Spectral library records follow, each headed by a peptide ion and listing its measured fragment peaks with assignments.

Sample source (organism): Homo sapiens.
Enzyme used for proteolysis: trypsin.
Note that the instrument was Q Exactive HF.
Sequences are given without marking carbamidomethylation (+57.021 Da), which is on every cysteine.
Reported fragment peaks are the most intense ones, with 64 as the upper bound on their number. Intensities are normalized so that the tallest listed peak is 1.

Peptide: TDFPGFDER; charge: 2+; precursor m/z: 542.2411
78.241 (0.03)  84.045 (0.04) [immonium E-H2O]  84.081 (0.04)  86.097 (0.22)  100.779 (0.02)
101.071 (0.06)  103.327 (0.03)  110.071 (0.04)  120.081 (1.00) [immonium F]  129.066 (0.07)
129.102 (0.05)  145.097 (0.04)  155.082 (0.04) [PG internal]  156.211 (0.03)  157.134 (0.03)
171.076 (0.11)  173.129 (0.21)  175.119 (0.13) [y1]  187.144 (0.30)  189.087 (0.18) [a2]
201.122 (0.06)  212.383 (0.09)  212.409 (0.09)  215.140 (0.05)  217.081 (0.38) [b2]
217.133 (0.03)  241.905 (0.02)  245.076 (0.03) [DE internal]  294.138 (0.03)  304.122 (0.11)
307.143 (0.07)  315.506 (0.03)  345.333 (0.03)  353.156 (0.06)  355.170 (0.06)
360.668 (0.43) [y6++]  417.175 (0.06) [DFPG internal]  419.186 (0.04) [y3]  502.019 (0.03)  566.255 (0.05) [y4]
623.279 (0.27) [y5]  656.651 (0.03)  720.331 (0.64) [y6]  867.396 (0.06) [y7]  868.391 (0.06)
Match probability: 99%

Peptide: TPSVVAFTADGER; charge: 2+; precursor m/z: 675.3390
104.738 (0.27)  110.072 (0.54)  119.714 (0.33)  127.087 (0.41)  129.103 (0.77)
136.076 (0.43)  169.622 (0.27)  171.113 (0.31) [a2]  175.119 (0.38) [y1]  199.108 (0.35) [b2]
213.585 (1.00)  266.146 (0.37)  268.129 (0.57) [b3-H2O]  361.180 (0.63) [y3]  367.197 (0.35) [b4-H2O]
507.214 (0.27)  795.360 (0.66) [y7]  866.400 (0.97) [y8]  949.998 (0.33)  965.469 (0.86) [y9]
Match probability: 99%

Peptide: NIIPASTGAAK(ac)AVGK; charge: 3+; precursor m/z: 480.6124
107.391 (0.12)  110.072 (0.23)  111.044 (0.40)  120.081 (0.30)  126.091 (0.46) [immonium K(ac)-NH3]
129.055 (0.30)  129.103 (0.26) [y1-H2O]  130.085 (0.12) [y1-NH3]  141.102 (0.28)  147.113 (0.16) [y1]
169.097 (0.15)  171.101 (0.13)  175.119 (0.19)  189.112 (0.17)  199.180 (0.10)
200.139 (1.00) [a2]  201.123 (0.32)  204.133 (0.21) [y2]  228.134 (0.44) [b2]  256.998 (0.11)
271.113 (0.11)  278.103 (0.11)  299.148 (0.41)  303.200 (0.14) [y3]  304.101 (0.18)
313.186 (0.24) [AAK(ac) internal]  341.219 (0.19) [b3]  346.577 (0.10)  358.802 (0.10)  374.239 (0.21) [y4]
544.347 (0.18) [y5]  545.327 (0.18)  615.385 (0.29) [y6]  708.762 (0.14)  743.435 (0.20) [y8]
931.518 (0.14) [y10]
Match probability: 99%

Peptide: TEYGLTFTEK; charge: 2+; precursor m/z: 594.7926
82.941 (0.06)  84.045 (0.10) [immonium E-H2O]  84.081 (0.17) [immonium K-NH3]  86.097 (0.23) [immonium L/I]  87.045 (0.19)
89.060 (0.31)  101.071 (0.10)  102.055 (0.10) [immonium E]  103.146 (0.06)  109.028 (0.27)
110.072 (0.57)  111.044 (0.07)  120.081 (0.06) [immonium F]  126.091 (0.07)  129.103 (0.14) [y1-H2O]
130.086 (0.08) [y1-NH3]  131.070 (0.09)  133.086 (0.35)  136.076 (0.46) [immonium Y]  140.070 (0.30)
147.113 (0.09) [y1]  150.227 (0.06)  153.055 (0.17)  168.066 (0.14)  177.111 (0.12)
185.093 (0.08)  186.124 (0.23)  203.103 (1.00) [a2]  205.624 (0.06)  212.537 (0.41)
213.087 (0.08) [b2-H2O]  214.120 (0.11)  223.155 (0.11)  231.097 (0.74) [b2]  241.108 (0.06)
251.150 (0.09)  258.145 (0.11) [y2-H2O]  276.157 (0.10) [y2]  285.009 (0.06)  285.131 (0.08)
286.013 (0.07)  300.058 (0.07)  341.357 (0.06)  355.069 (0.12)  356.069 (0.12)
377.202 (0.20) [y3]  524.269 (0.15) [y4]  625.315 (0.23) [y5]  726.390 (0.06)  738.406 (0.11) [y6]
795.421 (0.29) [y7]  827.497 (0.17)  958.484 (0.42) [y8]
Match probability: 99%